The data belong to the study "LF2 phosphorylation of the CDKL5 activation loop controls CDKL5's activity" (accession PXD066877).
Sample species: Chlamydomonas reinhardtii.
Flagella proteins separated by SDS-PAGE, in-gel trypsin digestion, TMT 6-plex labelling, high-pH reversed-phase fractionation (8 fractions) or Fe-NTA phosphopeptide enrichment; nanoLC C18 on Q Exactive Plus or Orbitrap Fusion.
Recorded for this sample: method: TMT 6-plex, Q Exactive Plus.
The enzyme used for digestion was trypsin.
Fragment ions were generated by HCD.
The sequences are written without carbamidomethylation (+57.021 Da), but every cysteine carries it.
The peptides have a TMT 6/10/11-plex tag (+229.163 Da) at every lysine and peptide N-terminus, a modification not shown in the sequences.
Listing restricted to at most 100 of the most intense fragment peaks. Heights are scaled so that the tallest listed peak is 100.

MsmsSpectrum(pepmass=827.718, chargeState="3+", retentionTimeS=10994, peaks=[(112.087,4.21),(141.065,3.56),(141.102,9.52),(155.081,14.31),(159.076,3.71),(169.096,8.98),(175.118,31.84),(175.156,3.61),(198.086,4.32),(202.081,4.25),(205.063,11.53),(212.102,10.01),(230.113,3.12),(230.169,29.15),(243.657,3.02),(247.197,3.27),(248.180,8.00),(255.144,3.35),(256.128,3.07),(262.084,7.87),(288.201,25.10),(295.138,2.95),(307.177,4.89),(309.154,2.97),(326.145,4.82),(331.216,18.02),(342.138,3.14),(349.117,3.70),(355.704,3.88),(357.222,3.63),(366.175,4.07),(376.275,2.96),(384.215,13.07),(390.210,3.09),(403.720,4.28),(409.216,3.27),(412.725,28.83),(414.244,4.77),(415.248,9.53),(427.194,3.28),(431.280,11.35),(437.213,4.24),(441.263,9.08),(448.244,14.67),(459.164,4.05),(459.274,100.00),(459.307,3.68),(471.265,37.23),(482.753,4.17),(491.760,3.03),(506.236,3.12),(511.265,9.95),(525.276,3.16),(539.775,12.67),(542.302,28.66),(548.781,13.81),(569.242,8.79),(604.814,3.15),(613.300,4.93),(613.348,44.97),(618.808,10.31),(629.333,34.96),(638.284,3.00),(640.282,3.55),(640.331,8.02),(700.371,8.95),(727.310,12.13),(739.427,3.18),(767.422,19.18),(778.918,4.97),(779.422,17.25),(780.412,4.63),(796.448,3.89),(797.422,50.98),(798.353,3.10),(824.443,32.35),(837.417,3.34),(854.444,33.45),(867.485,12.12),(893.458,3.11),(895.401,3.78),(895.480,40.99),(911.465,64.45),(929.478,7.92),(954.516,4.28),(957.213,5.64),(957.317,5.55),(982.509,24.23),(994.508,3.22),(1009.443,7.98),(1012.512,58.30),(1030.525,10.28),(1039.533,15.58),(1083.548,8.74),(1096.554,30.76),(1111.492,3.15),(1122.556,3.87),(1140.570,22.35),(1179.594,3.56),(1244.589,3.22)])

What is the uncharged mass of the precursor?
2480.132 Da, which is the difference m/z − 1.00728 multiplied by 3.

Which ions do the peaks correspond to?
175.12 y1
288.20 y2
569.24 y5
640.28 y6
727.31 y7
798.35 y8
895.40 y9
1009.44 y11
331.22 b1
459.27 b2
613.35 b4
767.42 b6
824.44 b7
895.48 b8
982.51 b9
1039.53 b10
1096.55 b11
357.22 y3-H3PO4
414.24 y4-H3PO4
471.27 y5-H3PO4
542.30 y6-H3PO4
629.33 y7-H3PO4
700.37 y8-H3PO4
797.42 y9-H3PO4
854.44 y10-H3PO4
911.47 y11-H3PO4
1012.51 y12-H3PO4
1083.55 y13-H3PO4
1140.57 y14-H3PO4
441.26 b2-H2O
1179.59 b12-CH4SO
431.28 a2
739.43 a6
796.45 a7
867.49 a8
954.52 a9
141.07 internal AS-H2O
141.10 internal PA-CO
155.08 internal PG
159.08 internal AS
169.10 internal PA
202.08 internal SGG
205.06 internal GM(ox)
212.10 internal GPG
230.11 internal GAT
256.13 internal PAS
262.08 internal GGM(ox)
309.15 internal PGPG
349.12 internal SGGM(ox)
366.18 internal PGPGG
427.19 internal PGGASG
437.21 internal PGPGGA
112.09 imm. R-NH3
230.17 cleaved tag

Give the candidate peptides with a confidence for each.
* TQPGPGGASGGM(ox)GATGGPASAGGS(ph)LR, 0.99

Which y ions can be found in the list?
y1, y2, y5, y6, y7, y8, y9 and y11.